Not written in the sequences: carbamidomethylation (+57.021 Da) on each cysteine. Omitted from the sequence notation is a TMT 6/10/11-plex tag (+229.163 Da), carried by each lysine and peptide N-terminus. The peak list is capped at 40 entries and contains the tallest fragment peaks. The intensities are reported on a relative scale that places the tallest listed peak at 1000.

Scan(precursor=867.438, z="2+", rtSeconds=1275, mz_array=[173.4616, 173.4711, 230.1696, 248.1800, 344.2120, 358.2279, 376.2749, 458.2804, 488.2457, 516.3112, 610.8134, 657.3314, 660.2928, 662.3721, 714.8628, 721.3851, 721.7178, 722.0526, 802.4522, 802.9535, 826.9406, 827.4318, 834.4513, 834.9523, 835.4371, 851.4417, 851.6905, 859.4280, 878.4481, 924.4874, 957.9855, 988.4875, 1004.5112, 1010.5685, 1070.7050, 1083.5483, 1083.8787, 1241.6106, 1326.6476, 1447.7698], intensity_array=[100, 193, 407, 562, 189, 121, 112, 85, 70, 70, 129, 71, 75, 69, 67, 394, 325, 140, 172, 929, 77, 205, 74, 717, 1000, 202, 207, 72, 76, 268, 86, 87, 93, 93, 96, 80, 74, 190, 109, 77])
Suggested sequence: NPIVELDGDEM(+15.99)TR (0.60)
What each peak is:
m/z 835.4371: p-CH4SO 2+
m/z 230.1696: whole tag
m/z 344.2120: b1
m/z 1326.6476: y12-CH4SO
m/z 1010.5685: b7
m/z 660.2928: y6-CH4SO
m/z 488.2457: y4-CH4SO

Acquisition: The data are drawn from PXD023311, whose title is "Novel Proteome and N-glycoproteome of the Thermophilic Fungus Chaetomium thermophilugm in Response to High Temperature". Sample species: Thermochaetoides thermophila. The sample: strain: CGMCC 3.17990; material: mycelium; medium: CCM medium; time: 3 days growth; temperature: 30, 50 and 55 °C mixed in one TMT set; fraction: 2. The proteins were cleaved with trypsin. Data were collected with HCD fragmentation on Q Exactive Plus.